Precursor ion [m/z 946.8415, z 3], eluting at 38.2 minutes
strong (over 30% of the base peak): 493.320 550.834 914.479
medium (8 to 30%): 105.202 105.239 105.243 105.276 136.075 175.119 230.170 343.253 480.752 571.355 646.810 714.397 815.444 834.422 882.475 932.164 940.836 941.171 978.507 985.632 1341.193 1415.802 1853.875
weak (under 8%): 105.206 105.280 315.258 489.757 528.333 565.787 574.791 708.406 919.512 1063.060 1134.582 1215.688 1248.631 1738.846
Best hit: [TMT6plex]-LGGAADTYC[Carbamidomethyl]TAITVDDGK[TMT6plex]PVVTR
Confidence: 99%
Precursor mass error: +1.0 ppm | Bonds covered: 11 of 22 | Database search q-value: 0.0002 | Stretches of unproven order: G2-A4, A5-D6, C9-I12, T13-V14, G17-K18, P19-T22
Fragment assignments:
136.075,immonium Y
175.119,y1
230.170,whole tag
315.258,a1
343.253,b1
493.320,y7^2
528.333,b4
550.834,y8^2
571.355,y5
708.406,y11^2
714.397,b6
815.444,b7
940.836,prec-H2O^3
941.171,prec-NH3^3
978.507,b8
985.632,y7
1063.060,y17^2
1134.582,b18^2
1215.688,y9
1248.631,y22^2
1415.802,y11
1738.846,b15
1853.875,b16

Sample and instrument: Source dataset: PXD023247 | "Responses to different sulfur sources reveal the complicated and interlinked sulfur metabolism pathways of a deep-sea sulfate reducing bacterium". Species sampled: Oceanidesulfovibrio marinus. Sample conditions: run type: fraction series; strain: CS1; material: cells. Digestion was done with trypsin. The instrument was Q Exactive Plus, and the fragmentation method was HCD.